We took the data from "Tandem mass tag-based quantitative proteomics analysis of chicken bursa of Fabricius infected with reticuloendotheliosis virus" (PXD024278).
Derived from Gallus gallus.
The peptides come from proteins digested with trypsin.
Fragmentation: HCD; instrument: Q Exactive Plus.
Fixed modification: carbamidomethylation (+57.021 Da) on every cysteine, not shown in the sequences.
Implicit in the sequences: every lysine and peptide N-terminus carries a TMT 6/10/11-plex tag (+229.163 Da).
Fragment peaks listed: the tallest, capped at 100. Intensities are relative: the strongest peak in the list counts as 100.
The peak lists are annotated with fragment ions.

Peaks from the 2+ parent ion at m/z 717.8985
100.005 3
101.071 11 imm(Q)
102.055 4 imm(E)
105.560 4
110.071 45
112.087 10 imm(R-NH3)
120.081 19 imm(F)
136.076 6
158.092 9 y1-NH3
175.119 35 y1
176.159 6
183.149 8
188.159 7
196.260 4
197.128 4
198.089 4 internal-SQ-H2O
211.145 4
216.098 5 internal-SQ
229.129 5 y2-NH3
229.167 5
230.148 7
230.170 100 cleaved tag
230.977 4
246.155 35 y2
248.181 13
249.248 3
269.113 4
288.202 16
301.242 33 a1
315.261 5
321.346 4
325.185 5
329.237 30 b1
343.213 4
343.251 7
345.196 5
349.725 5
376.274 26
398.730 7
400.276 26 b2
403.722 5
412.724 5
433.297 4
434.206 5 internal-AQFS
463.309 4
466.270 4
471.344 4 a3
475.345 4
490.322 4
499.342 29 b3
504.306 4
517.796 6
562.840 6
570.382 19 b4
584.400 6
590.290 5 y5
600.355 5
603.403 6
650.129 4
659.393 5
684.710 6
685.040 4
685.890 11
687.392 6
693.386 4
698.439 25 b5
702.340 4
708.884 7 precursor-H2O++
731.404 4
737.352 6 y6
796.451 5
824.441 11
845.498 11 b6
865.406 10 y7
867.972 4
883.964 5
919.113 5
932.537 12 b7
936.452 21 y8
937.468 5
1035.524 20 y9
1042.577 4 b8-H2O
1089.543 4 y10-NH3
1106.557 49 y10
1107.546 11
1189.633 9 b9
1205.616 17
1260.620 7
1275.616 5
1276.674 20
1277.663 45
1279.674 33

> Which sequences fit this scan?
1. VAVAQFSQEAR, probability 99%

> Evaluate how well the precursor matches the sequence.
The m/z should be 717.8988 in theory, so the error is -0.4 ppm.

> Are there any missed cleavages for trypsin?
Zero missed sites.

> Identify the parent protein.
Sal-like protein 1 (SALL1, A0A8V0ZX04), residues 192 to 202; it is shared, with other genes numbering 1.

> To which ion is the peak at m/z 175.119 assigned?
mz=175.119; ion=y1; description=the last residue (R), charge 1+